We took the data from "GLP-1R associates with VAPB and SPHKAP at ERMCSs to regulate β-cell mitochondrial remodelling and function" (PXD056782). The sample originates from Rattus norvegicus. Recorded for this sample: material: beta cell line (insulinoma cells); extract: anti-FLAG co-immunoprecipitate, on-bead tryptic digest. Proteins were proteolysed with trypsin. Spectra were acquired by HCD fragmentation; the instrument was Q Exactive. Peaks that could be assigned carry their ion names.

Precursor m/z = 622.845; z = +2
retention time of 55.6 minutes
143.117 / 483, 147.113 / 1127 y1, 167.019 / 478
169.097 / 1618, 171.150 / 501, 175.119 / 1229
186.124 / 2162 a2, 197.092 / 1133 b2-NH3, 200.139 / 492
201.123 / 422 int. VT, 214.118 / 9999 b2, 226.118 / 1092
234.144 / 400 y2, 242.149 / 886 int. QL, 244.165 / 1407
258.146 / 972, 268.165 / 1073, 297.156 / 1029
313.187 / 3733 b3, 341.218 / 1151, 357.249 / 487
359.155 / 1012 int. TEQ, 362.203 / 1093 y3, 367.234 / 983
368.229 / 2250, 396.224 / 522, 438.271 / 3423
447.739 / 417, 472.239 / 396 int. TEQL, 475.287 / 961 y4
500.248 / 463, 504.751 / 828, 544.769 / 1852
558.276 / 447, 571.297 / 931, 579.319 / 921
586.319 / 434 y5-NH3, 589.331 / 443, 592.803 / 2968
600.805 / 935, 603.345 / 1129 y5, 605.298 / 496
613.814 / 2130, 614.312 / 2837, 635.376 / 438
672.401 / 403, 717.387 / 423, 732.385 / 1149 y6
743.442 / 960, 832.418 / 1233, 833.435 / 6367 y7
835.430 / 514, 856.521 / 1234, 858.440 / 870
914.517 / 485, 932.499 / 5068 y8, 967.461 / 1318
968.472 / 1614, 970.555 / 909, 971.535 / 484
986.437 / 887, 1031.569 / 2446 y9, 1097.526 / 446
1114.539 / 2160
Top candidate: VNVVTEQLQSK [confident]
Modifications: none | Chemical formula: C53H93N15O19 | Bond coverage: 9 of 10 | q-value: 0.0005